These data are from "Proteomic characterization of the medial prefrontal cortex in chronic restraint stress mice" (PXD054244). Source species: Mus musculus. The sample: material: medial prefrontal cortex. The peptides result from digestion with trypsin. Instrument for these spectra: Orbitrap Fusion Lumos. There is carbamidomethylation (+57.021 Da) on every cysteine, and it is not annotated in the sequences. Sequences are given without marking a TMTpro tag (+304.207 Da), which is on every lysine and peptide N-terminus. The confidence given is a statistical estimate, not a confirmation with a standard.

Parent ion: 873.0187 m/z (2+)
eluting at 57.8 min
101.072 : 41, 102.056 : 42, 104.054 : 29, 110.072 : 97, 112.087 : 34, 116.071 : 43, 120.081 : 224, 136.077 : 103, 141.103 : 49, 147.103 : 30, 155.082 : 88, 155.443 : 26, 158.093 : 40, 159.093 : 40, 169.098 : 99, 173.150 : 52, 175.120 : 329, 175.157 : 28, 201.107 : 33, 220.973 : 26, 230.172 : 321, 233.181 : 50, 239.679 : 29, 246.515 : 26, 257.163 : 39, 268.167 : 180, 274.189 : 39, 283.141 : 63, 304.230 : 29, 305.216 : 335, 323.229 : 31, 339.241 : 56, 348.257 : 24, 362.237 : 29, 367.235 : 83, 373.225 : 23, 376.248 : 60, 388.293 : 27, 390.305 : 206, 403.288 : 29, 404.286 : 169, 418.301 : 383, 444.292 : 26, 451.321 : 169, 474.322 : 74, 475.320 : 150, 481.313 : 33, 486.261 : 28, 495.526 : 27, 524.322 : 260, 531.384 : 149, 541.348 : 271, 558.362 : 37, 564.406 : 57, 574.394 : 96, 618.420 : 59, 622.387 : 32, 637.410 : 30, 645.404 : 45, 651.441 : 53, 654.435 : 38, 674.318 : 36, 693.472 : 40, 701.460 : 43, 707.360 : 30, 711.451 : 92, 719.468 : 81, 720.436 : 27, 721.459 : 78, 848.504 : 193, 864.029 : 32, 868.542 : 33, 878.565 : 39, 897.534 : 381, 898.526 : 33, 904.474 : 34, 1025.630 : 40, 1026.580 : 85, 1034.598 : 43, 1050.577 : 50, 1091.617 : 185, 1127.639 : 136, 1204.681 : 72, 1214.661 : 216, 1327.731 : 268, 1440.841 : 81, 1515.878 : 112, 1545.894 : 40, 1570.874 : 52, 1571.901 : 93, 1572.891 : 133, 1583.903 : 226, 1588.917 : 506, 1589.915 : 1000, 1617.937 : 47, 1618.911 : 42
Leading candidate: LLSTEWGLPGLVR
How sure: 99%
Chemical formula: C75[13C]7H134N18[15N]2O21 | Monoisotopic mass: 1744.0208 Da | Precursor error: +1.2 ppm | Backbone bonds with an ion: 11 of 12 | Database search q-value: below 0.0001 | Organism: Mus musculus | Measured neutral mass: 1744.023 Da
Peaks accounted for: 175.120 y1, 274.189 y2, 444.292 y4, 541.348 y5, 654.435 y6, 711.451 y7, 897.534 y8, 1026.580 y9, 1127.639 y10, 1214.661 y11, 1327.731 y12, 418.301 b1, 531.384 b2, 618.420 b3, 719.468 b4, 848.504 b5, 1034.598 b6, 1091.617 b7, 1204.681 b8, 158.093 y1-NH3, 257.163 y2-NH3, 524.322 y5-NH3, 637.410 y6-NH3, 701.460 b4-H2O, 390.305 a1, 864.029 p-H2O++, 268.167 internal-GLP, 367.235 internal-PGLV, 102.056 immonium E, 112.087 immonium R-NH3, 159.093 immonium W, 305.216 cleaved tag
Likely interfering peptide: VAVFFGGLSIK, charge 2, m/z 873.55; its peaks: 451.321 y1, 475.320 b2, 564.406 y2, 574.394 b3, 651.441 y3, 721.459 b4, 878.565 y6